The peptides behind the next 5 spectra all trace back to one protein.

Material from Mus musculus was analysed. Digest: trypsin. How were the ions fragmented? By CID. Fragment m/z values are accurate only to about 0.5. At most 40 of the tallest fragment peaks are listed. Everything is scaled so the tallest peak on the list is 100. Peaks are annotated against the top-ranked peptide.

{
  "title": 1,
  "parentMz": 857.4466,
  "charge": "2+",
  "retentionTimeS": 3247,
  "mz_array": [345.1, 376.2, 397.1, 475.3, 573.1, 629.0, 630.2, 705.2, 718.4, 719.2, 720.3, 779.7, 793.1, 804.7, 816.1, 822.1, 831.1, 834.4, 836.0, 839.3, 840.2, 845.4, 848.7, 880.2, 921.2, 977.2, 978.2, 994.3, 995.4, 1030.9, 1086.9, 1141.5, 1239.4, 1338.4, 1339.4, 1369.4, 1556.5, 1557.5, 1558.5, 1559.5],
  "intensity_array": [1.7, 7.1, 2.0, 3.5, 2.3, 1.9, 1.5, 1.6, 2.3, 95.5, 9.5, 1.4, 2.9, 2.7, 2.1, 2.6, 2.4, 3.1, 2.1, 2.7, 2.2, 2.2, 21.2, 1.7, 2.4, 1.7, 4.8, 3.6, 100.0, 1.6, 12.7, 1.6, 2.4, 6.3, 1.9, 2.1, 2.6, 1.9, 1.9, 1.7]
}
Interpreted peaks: 376.2 = y1, 475.3 = y2, 719.2 = y4, 834.4 = y5, 921.2 = y6, 1369.4 = y10, 573.1 = b3, 793.1 = b5, 880.2 = b6, 995.4 = b7, 1239.4 = b9, 1338.4 = b10, 816.1 = y5-18, 978.2 = b7-17, 720.3 = y4+i, 1339.4 = b10+i
Rank 1: [TMT6plex]-DNNGYSDPFVK[TMT6plex]
Reliability: very strong

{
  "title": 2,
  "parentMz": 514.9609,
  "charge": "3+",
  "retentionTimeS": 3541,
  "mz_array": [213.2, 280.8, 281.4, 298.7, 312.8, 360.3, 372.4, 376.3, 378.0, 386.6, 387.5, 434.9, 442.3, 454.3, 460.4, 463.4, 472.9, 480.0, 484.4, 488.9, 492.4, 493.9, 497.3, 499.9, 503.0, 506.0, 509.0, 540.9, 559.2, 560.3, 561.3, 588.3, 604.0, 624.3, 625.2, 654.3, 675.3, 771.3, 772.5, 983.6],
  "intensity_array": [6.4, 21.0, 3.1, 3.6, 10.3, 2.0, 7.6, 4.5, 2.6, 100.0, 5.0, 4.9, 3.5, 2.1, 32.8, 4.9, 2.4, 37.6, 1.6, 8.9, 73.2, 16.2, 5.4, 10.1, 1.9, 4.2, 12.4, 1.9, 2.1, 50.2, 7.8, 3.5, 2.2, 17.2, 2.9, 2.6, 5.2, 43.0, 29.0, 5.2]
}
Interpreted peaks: 376.3 = y1, 463.4 = y2, 560.3 = y3, 280.8 = y3^2, 675.3 = y4, 460.4 = y6^2, 454.3 = b2, 624.3 = b4, 312.8 = b4^2, 771.3 = b5, 434.9 = b6^2, 983.6 = b7, 492.4 = b7^2, 386.6 = y5^2 or b5^2, 509.0 = precursor-18^3, 561.3 = y3+i, 625.2 = b4+i
Rank 1: [TMT6plex]-SHGIFPDPSK[TMT6plex]
Reliability: very strong

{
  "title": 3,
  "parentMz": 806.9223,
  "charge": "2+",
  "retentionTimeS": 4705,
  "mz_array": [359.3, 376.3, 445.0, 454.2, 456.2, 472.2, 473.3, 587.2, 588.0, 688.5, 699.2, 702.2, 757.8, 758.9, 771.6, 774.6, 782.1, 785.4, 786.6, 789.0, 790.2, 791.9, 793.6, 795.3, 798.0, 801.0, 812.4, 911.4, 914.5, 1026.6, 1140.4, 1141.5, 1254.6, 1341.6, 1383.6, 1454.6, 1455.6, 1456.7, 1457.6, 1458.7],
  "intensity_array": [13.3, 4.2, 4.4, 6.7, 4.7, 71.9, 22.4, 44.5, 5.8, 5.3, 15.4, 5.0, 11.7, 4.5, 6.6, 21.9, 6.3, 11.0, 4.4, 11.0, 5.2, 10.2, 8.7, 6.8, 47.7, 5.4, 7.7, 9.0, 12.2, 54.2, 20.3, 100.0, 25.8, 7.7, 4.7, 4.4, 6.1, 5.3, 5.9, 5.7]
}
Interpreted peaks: 472.2 = y4, 587.2 = y5, 702.2 = y6, 914.5 = y8, 1140.4 = y10, 699.2 = b4, 812.4 = b5, 911.4 = b6, 1026.6 = b7, 1141.5 = b8, 1341.6 = b10, 454.2 = y4-18, 456.2 = b2-17, 795.3 = b5-17, 445.0 = a2, 359.3 = y3 or b1, 1254.6 = y11 or b9, 798.0 = precursor-18^2, 588.0 = y5+i
Rank 1: [TMT6plex]-ENPELVDDLSPR
Reliability: very strong

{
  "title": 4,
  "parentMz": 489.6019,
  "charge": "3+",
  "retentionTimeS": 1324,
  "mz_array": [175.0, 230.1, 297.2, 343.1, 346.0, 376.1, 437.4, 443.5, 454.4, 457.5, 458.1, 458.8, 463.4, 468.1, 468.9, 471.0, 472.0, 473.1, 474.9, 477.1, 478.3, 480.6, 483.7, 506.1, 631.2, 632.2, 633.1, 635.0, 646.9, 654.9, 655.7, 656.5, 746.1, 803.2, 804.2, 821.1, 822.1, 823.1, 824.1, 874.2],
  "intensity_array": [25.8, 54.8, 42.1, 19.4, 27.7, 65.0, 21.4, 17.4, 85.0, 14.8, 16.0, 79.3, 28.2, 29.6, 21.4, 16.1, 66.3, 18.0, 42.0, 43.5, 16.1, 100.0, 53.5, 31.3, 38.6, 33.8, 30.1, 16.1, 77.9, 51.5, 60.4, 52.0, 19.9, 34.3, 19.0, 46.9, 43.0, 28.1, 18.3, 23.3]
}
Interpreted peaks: 175.0 = y1, 454.4 = y7^2, 631.2 = b4, 874.2 = b6, 646.9 = b9^2, 483.7 = precursor-18^3
Rank 1: [TMT6plex]-QTTANEVYRR
Reliability: very strong

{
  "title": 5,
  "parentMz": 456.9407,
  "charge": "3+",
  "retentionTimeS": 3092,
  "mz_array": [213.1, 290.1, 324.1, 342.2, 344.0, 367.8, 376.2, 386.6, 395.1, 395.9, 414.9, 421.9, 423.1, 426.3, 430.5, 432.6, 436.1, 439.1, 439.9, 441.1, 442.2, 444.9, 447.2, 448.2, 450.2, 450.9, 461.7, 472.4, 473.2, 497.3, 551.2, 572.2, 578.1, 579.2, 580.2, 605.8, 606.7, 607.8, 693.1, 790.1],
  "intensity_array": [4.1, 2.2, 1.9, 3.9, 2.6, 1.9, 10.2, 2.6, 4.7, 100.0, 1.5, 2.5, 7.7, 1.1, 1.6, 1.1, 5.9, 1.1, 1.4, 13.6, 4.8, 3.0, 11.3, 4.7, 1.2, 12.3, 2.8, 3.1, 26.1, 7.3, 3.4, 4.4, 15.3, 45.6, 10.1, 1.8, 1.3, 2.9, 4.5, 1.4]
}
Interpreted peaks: 376.2 = y1, 447.2 = y2, 578.1 = y3, 693.1 = y4, 579.2 = b3, 461.7 = b6^2, 497.3 = b7^2, 551.2 = a3, 395.9 = y5^2 or b5^2, 450.9 = precursor-18^3, 448.2 = y2+i, 580.2 = b3+i
Rank 1: [TMT6plex]-VLHPDMAK[TMT6plex]
Reliability: very strong

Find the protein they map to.
Protein piccolo (Pclo, Q9QYX7).